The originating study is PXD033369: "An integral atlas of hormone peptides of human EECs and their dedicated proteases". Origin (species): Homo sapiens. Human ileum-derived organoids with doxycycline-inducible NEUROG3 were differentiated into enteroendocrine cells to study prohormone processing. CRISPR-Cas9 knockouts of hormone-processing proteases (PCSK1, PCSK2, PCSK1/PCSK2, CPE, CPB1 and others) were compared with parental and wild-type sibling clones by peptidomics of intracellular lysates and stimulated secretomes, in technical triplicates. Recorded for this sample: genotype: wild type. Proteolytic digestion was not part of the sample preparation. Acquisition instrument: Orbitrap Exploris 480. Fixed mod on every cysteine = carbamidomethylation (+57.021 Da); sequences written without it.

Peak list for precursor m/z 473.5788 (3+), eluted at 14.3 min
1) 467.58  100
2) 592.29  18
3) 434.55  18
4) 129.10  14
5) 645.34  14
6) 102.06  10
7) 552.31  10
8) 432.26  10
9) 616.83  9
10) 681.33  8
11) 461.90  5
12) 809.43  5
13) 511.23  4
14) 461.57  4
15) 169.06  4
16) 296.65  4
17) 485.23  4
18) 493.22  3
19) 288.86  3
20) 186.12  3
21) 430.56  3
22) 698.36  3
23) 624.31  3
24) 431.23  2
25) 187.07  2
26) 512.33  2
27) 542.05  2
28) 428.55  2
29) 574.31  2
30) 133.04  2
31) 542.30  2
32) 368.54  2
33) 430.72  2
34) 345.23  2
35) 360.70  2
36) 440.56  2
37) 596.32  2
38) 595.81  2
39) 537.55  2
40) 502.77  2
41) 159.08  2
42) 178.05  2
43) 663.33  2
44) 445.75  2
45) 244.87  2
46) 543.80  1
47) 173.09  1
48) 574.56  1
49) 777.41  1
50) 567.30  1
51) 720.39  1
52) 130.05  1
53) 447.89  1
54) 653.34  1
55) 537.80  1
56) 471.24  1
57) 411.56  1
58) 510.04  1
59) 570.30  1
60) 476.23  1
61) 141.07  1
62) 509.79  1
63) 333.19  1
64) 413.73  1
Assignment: EGEGRLGKCSARV, 99%
Modifications: only the fixed ones; Molecular formula: C56H99N21O20S; Error: +3.5 ppm; Matched intensity: 70%; Bond coverage: 9 of 12; Residues the ladder does not order: G4-R5, A11-V13
Assigned peaks: {"467.58": "precursor-18^3", "592.29": "y5", "645.34": "y12^2", "102.06": "a1", "552.31": "y10^2", "432.26": "y4", "616.83": "y11^2", "681.33": "b7-18", "809.43": "b8-18", "511.23": "b5-18", "169.06": "b2-18", "296.65": "y5^2", "485.23": "b9-18^2", "186.12": "int. GK", "430.56": "y12^3", "624.31": "b6-18", "187.07": "b2", "133.04": "imm. C(cam)", "368.54": "y10^3", "345.23": "y3", "360.70": "y6^2", "159.08": "a2", "445.75": "y8^2", "543.80": "y10-17^2", "777.41": "y7", "720.39": "y6", "411.56": "y11^3"}